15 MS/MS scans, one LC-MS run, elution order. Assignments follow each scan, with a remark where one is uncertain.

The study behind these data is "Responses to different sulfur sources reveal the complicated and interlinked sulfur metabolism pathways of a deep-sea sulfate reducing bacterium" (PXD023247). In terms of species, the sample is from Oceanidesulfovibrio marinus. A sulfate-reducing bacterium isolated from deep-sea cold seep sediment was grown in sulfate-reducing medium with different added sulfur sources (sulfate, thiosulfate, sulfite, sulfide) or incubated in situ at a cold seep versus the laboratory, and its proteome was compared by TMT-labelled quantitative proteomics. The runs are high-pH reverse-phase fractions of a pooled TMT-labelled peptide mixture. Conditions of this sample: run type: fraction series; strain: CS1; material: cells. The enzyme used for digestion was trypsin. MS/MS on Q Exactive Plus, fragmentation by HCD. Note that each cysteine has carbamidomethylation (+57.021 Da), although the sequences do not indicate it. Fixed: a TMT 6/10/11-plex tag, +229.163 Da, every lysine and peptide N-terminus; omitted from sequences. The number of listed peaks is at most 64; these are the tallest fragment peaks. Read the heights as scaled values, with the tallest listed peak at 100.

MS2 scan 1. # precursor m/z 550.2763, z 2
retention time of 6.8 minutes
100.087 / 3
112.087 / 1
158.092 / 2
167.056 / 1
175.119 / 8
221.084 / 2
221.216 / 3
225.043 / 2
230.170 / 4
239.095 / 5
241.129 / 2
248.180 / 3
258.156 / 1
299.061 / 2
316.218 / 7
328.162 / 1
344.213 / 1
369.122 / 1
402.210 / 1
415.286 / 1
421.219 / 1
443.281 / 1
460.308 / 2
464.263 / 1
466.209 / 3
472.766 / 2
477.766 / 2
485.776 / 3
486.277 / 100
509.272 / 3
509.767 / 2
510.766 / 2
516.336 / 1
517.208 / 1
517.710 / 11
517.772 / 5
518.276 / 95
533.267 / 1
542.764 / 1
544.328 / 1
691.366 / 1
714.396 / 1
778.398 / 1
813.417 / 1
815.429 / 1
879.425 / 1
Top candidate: NVTM[Oxidation]SM[Oxidation]R [0.90]
Mods: oxidation on M4 and oxidation on M6; Neutral mass: 1098.538 Da
Peaks accounted for:
518.276: precursor-64^2
175.119: y1
316.218: a1
230.170: whole tag
158.092: y1-17
544.328: b3
443.281: b2
344.213: b1
112.087: R-17 immonium
415.286: a2
691.366: b4
778.398: b5
516.336: a3
714.396: b5-64
258.156: y2-64

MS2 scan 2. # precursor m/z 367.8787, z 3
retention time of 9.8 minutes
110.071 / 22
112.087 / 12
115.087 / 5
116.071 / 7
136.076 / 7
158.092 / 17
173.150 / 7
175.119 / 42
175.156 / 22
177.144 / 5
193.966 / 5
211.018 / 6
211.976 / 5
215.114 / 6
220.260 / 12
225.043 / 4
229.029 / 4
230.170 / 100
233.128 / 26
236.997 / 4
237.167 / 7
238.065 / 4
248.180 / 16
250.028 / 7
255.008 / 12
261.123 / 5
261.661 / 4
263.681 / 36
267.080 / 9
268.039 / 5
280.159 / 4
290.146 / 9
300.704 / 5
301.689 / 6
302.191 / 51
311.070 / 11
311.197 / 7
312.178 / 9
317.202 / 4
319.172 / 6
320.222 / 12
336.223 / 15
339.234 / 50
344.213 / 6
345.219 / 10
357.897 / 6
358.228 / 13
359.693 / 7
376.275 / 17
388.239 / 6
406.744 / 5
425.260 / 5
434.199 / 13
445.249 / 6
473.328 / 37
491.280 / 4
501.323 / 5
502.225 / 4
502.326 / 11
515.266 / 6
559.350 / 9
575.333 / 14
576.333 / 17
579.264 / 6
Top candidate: ITRPDDR [0.80]
Neutral mass: 1100.614 Da
Peaks accounted for:
230.170: whole tag
175.119: y1
158.092: y1-17
112.087: R-17 immonium
290.146: y2
406.744: b5^2
300.704: b3^2
502.225: y4

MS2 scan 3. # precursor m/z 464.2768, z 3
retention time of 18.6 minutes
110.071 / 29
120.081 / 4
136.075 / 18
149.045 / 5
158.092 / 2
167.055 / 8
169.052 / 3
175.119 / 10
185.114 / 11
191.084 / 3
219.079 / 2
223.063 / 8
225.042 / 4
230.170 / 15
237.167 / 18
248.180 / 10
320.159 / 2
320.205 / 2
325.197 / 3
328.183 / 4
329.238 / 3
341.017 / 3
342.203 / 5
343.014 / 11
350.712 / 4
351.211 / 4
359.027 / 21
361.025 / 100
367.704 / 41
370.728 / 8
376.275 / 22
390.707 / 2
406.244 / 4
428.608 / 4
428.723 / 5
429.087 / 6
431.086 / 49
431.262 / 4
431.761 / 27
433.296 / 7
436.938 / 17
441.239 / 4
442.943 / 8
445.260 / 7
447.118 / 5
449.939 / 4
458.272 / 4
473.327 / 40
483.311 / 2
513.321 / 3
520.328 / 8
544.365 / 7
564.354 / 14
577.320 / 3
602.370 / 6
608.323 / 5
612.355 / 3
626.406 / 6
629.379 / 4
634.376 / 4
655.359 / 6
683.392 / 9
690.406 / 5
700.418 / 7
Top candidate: M[Oxidation]VTLHTSK [0.90]
Mods: oxidation on M1; Neutral mass: 1389.809 Da
Peaks accounted for:
110.071: H immonium
376.275: y1
230.170: whole tag
564.354: y3
442.943: precursor-64^3
626.406: b4-64
342.203: y4-18^2
690.406: b4
351.211: y4^2
458.272: y6^2
577.320: b3
513.321: b3-64

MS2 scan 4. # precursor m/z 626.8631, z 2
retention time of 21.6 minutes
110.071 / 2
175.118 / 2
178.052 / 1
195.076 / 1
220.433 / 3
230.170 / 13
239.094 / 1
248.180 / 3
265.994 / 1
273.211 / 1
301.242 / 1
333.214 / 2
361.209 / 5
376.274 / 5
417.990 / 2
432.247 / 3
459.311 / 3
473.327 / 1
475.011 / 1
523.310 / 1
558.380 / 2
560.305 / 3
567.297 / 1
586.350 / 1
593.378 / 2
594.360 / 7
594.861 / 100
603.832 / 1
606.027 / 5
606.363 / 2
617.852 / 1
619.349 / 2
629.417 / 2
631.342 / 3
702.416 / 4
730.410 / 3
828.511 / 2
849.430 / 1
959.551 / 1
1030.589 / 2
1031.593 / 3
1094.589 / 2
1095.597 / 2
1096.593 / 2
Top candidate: MAQAVM[Oxidation]K [0.90]
Mods: oxidation on M6; Neutral mass: 1251.712 Da
Peaks accounted for:
594.861: precursor-64^2
230.170: whole tag
376.274: y1
361.209: b1
702.416: a5
560.305: b3
432.247: b2
459.311: y2-64
730.410: b5
631.342: b4
828.511: y6-64
629.417: y4-64
558.380: y3-64
333.214: a1
617.852: precursor-18^2
523.310: y2

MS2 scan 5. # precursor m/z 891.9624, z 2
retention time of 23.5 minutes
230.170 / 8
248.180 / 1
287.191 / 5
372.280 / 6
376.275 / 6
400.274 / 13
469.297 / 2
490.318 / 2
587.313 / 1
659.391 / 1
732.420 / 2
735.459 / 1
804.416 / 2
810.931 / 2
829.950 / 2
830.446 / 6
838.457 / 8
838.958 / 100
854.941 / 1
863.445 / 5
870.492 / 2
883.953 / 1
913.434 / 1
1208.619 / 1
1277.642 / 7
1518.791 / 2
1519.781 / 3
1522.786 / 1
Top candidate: GHYYYPNPADK [0.90]
Mods: only the fixed ones; Neutral mass: 1781.910 Da
Peaks accounted for:
230.170: whole tag
376.275: y1
287.191: b1
870.492: y6
587.313: b3
913.434: b5
659.391: y4

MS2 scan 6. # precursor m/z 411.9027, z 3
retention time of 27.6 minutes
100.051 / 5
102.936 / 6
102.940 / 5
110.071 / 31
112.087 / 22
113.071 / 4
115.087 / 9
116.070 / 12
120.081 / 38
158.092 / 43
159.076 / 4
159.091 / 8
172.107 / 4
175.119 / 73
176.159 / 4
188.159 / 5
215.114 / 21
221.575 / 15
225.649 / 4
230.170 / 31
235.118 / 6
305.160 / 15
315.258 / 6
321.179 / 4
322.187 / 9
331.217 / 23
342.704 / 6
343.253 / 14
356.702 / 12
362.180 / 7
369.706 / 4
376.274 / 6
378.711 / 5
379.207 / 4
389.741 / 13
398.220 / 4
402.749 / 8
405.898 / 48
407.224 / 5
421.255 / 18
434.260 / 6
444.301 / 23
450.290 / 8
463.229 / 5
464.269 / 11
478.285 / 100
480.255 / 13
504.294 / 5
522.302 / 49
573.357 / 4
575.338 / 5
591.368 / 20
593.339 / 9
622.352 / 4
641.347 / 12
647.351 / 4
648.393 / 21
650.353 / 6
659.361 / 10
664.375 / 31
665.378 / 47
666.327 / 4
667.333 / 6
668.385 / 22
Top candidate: TFPHTVFR [0.99]
Mods: only the fixed ones; Neutral mass: 1232.686 Da
Peaks accounted for:
478.285: b2
175.119: y1
522.302: y4
405.898: precursor-18^3
158.092: y1-17
120.081: F immonium
230.170: whole tag
110.071: H immonium
331.217: b1
112.087: R-17 immonium
421.255: y3
305.160: y2-17
356.702: b4^2
641.347: y5-18
659.361: y5
322.187: y2
450.290: a2
235.118: int. PH
407.224: b5^2
575.338: b3
504.294: y4-18
378.711: y6^2
398.220: b5-18^2
369.706: y6-18^2
321.179: y5-18^2

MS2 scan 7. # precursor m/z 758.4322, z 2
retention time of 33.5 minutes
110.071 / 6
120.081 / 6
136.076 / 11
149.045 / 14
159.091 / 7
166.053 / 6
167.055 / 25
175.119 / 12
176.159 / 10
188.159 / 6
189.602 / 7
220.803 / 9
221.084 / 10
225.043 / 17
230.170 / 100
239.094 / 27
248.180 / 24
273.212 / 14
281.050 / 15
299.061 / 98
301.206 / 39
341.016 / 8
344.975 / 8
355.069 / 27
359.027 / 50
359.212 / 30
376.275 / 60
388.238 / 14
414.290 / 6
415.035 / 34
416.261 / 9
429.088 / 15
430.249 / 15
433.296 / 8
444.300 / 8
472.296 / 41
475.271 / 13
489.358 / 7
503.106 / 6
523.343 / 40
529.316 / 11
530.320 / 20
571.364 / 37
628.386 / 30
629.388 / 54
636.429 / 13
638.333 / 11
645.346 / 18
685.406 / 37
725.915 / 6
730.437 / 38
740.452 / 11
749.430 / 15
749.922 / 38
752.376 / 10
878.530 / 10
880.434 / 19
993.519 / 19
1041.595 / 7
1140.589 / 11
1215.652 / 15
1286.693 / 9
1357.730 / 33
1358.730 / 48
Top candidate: ASSYNQIFK [0.99]
Mods: only the fixed ones; Neutral mass: 1514.850 Da
Peaks accounted for:
230.170: whole tag
376.275: y1
523.343: y2
301.206: b1
749.922: precursor-17^2
880.434: b6
993.519: b7
749.430: precursor-18^2
1215.652: y8
388.238: b2
273.212: a1
475.271: b3
636.429: y3
638.333: b4
1140.589: b8
136.076: Y immonium
878.530: y5
752.376: b5
1041.595: y6
120.081: F immonium

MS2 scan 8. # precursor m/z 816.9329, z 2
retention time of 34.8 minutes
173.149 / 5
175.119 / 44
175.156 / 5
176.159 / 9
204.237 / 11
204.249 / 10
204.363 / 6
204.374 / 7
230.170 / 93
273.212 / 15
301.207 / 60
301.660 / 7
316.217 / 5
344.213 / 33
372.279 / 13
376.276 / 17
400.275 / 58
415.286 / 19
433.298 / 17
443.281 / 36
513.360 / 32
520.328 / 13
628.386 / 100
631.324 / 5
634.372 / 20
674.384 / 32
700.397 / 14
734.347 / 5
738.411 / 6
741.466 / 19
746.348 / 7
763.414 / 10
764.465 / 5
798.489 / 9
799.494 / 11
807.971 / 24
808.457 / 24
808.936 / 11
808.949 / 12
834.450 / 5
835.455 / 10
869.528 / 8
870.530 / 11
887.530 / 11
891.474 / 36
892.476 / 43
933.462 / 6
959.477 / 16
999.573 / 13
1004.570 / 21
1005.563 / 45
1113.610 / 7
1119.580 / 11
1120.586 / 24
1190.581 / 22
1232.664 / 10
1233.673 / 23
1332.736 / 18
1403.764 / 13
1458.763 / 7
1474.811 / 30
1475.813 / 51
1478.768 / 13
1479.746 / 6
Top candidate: NVWASGDASVLER [0.90]
Mods: only the fixed ones; Neutral mass: 1631.851 Da
Peaks accounted for:
230.170: whole tag
175.119: y1
443.281: b2
344.213: b1
674.384: y6
1190.581: y11
415.286: a2
959.477: b7
700.397: b4
933.462: y9
316.217: a1

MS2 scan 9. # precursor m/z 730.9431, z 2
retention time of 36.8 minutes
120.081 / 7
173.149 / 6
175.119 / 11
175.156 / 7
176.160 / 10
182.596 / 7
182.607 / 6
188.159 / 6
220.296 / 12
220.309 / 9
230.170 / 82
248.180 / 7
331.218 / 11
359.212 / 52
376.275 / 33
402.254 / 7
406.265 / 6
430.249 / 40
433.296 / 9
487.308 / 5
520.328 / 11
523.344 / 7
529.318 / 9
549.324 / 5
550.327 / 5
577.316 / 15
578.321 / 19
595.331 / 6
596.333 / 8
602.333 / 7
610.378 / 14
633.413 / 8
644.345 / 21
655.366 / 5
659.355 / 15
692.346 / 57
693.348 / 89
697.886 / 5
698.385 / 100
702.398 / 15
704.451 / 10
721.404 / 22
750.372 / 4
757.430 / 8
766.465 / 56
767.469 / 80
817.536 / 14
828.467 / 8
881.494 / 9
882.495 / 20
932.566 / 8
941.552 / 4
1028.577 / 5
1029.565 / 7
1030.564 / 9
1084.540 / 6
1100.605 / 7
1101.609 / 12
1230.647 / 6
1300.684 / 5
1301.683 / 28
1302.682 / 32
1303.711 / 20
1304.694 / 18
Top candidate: EAVDIALSGK [0.99]
Mods: only the fixed ones; Neutral mass: 1459.872 Da
Peaks accounted for:
230.170: whole tag
359.212: b1
430.249: b2
376.275: y1
644.345: b4
817.536: y6
520.328: y3
331.218: a1
704.451: y5
433.296: y2
529.318: b3
932.566: y7
828.467: b6
757.430: b5
633.413: y4
402.254: a2
1028.577: b8
941.552: b7

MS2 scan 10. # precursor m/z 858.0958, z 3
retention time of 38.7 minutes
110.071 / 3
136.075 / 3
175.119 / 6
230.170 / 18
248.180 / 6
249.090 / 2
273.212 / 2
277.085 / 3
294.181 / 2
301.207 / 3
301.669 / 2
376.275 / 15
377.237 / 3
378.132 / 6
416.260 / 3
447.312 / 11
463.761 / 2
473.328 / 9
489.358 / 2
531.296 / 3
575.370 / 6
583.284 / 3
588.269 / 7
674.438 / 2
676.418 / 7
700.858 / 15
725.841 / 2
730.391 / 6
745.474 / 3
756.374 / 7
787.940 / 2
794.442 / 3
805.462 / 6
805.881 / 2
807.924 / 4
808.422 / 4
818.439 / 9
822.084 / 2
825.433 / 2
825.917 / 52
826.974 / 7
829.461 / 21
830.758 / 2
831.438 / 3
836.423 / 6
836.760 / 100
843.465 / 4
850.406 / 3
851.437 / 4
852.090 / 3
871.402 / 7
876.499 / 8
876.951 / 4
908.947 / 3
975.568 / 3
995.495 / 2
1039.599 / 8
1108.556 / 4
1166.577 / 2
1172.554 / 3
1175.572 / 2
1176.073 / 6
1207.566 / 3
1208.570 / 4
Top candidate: FTYDDKGDTLVM[Oxidation]EYTSGR [0.90]
Mods: oxidation on M12; Neutral mass: 2571.266 Da
Peaks accounted for:
836.760: precursor-64^3
230.170: whole tag
700.858: b8^2
871.402: b5
756.374: b4
175.119: y1
808.422: b10^2+i
851.437: y13^2
876.951: y14-64^2
807.924: b10^2
1108.556: y10-64
583.284: y5
136.075: Y immonium
377.237: b1
908.947: y14^2
1172.554: y10
852.090: precursor-18^3
995.495: b13^2

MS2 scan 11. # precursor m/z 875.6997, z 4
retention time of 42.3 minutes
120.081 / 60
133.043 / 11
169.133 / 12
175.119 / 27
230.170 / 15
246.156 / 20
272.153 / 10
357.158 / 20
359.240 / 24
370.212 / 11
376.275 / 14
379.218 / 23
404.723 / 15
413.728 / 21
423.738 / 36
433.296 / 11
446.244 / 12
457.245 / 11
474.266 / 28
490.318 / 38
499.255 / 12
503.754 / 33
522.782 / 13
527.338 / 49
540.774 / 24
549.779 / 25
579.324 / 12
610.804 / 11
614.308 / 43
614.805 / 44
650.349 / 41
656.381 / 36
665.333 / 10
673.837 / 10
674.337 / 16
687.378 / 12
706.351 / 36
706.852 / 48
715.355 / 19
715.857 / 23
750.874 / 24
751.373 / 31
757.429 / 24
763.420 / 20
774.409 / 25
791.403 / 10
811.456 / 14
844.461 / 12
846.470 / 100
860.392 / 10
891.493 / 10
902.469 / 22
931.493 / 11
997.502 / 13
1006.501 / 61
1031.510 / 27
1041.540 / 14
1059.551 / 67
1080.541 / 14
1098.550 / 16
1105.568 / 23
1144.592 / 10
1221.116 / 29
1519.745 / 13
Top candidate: ESPLTSSQPPNTAGLGTISSNSLEQSNVDLAR [0.99]
Mods: only the fixed ones; Neutral mass: 3498.770 Da
Peaks accounted for:
1059.551: b8
656.381: b4
1221.116: y24^2
474.266: y4
175.119: y1
1031.510: y9
774.409: y7
359.240: y3
757.429: b5
902.469: y8
246.156: y2
230.170: whole tag
1041.540: b8-18
1519.745: y14
446.244: b2
687.378: y6
844.461: b6
931.493: b7
457.245: y4-17
1144.592: y10

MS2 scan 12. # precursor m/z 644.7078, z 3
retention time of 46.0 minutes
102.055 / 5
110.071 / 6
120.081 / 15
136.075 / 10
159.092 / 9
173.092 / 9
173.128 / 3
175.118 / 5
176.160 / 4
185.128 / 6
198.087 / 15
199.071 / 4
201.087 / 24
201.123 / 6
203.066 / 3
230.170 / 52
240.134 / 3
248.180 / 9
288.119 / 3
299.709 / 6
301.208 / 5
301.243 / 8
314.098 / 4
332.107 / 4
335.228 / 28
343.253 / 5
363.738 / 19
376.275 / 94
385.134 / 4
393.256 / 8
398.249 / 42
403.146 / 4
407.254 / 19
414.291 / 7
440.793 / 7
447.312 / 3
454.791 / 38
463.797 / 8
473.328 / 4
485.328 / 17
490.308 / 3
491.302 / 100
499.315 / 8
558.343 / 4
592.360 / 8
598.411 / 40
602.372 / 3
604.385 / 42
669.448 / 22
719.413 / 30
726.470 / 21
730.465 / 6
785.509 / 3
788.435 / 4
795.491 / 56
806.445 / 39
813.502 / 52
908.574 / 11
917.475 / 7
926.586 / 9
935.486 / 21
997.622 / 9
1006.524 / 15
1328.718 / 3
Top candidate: AIALAGSLAESDIDK [0.99]
Mods: only the fixed ones; Neutral mass: 1931.102 Da
Peaks accounted for:
491.302: y2
376.275: y1
795.491: b7-18
813.502: b7
230.170: whole tag
604.385: y3
598.411: b4
806.445: y5
719.413: y4
201.087: int. AE
669.448: b5
726.470: b6
935.486: y6
485.328: b3
1006.524: y7
908.574: b8-18
926.586: b8
173.092: int. AE-28
997.622: b9
414.291: b2
917.475: y6-18
185.128: int. IA
201.123: int. SL
102.055: E immonium
301.208: b1
332.107: int. ESD
314.098: int. ESD-18
788.435: y5-18
403.146: int. AESD
203.066: int. SD
1328.718: b12
785.509: a7
173.128: int. SL-28
288.119: int. AES

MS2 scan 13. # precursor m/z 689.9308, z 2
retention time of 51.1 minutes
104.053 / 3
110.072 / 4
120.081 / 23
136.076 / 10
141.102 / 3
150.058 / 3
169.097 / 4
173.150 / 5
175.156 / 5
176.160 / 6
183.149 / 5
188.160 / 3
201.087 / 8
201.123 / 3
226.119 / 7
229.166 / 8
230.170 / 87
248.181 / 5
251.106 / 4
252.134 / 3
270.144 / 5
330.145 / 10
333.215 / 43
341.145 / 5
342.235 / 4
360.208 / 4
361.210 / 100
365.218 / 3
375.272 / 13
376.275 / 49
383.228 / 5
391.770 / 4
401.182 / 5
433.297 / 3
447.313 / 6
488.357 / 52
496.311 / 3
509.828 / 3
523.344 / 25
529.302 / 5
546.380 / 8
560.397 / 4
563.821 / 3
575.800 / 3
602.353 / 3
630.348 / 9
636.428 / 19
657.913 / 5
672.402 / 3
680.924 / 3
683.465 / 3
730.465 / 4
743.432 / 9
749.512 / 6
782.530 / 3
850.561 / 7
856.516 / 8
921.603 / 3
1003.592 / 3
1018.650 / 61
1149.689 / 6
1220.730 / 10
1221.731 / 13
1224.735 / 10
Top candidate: MPATILFK [0.99]
Mods: only the fixed ones; Neutral mass: 1377.847 Da
Peaks accounted for:
361.210: b1
230.170: whole tag
1018.650: y7
376.275: y1
333.215: a1
523.344: y2
120.081: F immonium
636.428: y3
743.432: b5
630.348: b4
856.516: b6
850.561: y5
749.512: y4
270.144: int. PAT
383.228: int. PATI
529.302: b3
169.097: int. PA
1003.592: b7
602.353: a4
104.053: M immonium
252.134: int. PAT-18
680.924: precursor-18^2
509.828: y7^2
921.603: y6
141.102: int. PA-28
496.311: int. PATIL

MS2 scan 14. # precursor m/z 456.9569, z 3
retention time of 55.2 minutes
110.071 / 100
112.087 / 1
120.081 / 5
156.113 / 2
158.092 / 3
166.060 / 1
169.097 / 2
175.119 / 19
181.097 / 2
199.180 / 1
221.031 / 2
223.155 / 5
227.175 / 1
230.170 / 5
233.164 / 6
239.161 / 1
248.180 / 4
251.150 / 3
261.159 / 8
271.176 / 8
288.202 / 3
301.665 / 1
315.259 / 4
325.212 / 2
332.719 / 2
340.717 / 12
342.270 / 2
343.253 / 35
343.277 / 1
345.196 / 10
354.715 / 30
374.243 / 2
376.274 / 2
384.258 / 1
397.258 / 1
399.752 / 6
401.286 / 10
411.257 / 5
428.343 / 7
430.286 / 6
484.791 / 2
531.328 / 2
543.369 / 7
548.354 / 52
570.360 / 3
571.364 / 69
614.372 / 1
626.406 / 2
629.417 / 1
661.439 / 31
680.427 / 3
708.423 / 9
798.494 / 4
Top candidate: DLLHIFILR [0.99]
Mods: only the fixed ones; Neutral mass: 1367.849 Da
Peaks accounted for:
110.071: H immonium
571.364: b3
548.354: y4
661.439: y5
354.715: b4^2
175.119: y1
401.286: y3
345.196: b1
708.423: b4
271.176: y2-17
261.159: int. IF
543.369: a3
399.752: y6^2
430.286: a2
233.164: int. IF-28
230.170: whole tag
411.257: b5^2
120.081: F immonium
223.155: int. LH-28
798.494: y6
288.202: y2
158.092: y1-17
251.150: int. LH
680.427: a4
374.243: int. IFI
531.328: y4-17
484.791: b6^2
227.175: int. LL
112.087: R-17 immonium
199.180: int. LL-28
384.258: y3-17

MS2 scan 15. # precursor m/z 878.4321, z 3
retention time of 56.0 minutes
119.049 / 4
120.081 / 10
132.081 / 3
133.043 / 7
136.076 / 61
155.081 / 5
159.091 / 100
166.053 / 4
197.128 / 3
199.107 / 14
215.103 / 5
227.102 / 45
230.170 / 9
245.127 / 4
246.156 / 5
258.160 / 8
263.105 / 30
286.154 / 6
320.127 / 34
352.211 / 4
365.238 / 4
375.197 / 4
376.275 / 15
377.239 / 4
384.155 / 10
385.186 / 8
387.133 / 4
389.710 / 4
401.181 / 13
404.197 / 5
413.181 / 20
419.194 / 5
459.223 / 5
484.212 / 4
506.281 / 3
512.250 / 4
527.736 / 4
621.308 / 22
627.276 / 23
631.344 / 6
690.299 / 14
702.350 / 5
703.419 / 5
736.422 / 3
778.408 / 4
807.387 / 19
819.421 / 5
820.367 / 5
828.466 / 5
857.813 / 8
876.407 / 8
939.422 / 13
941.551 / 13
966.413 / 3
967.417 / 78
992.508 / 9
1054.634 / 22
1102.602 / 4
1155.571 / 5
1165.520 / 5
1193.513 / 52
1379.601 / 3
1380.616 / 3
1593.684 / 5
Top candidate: MAQAFVDYVQSEEGM[Oxidation]TLLEAR [0.90]
Mods: oxidation on M15; Neutral mass: 2632.274 Da
Peaks accounted for:
136.076: Y immonium
120.081: F immonium
230.170: whole tag
992.508: b7
631.344: b4
1155.571: b8
246.156: y2
778.408: b5
375.197: y3